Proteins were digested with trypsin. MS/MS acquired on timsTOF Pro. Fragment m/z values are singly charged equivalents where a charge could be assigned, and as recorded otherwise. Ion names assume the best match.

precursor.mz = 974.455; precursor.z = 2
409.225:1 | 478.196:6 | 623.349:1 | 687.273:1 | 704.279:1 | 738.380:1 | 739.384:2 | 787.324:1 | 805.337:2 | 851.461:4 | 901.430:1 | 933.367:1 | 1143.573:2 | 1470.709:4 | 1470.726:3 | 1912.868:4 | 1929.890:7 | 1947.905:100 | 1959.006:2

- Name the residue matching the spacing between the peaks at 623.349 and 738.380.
  Observed 115.031, residue mass 115.027, matched to aspartate (D).

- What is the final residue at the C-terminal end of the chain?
  Arginine, symbol R.

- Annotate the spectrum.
  409.23 y3 +SFR | 623.35 y4 +K(+86.04) | 738.38 y5 +D | 851.46 y6 +L | 1143.57 y8 +YE | 1470.71 y11 +PET | 478.20 b4 | 704.28 b6 +PE | 805.34 b7 +T | 901.43 y14-NH3++ | 687.27 b6-NH3 | 787.32 b7-H2O | 1947.91 p

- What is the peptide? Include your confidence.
    ESFNPETYELDK(+86.04)SFR, 90%

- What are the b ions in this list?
  b4, b6 and b7.